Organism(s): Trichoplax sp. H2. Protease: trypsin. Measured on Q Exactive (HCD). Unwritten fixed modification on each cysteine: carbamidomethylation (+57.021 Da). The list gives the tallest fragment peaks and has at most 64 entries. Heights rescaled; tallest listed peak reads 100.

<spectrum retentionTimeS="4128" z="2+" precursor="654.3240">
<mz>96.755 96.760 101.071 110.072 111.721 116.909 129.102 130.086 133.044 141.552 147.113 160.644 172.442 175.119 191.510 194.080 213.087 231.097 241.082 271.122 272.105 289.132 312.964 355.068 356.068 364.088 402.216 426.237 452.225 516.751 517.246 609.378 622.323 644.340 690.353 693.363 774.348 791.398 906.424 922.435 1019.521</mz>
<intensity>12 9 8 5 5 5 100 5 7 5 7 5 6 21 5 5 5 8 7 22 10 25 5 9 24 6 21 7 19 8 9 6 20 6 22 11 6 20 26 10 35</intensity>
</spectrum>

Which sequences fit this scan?
CKIDTPSPYAR, confident

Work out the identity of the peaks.
175.119 -> y1+ | 690.353 -> y6+ | 791.398 -> y7+ | 906.424 -> y8+ | 1019.521 -> y9+ | 289.132 -> b2+ | 402.216 -> b3+ | 517.246 -> b4+ | 271.122 -> b2-H2O+ | 272.105 -> b2-NH3+ | 133.044 -> a1+

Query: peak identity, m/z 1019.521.
m/z 1019.521 is due to y9+, that is, the last 9 residues (IDTPSPYAR), charge 1+.

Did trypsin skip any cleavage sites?
The enzyme failed to cut after K2, giving a count of 1.

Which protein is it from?
Retinol dehydrogenase 13 (TRIADDRAFT_26230, B3RZ14, Trichoplax adhaerens), residues 294 to 304.

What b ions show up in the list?
b2, b3 and b4.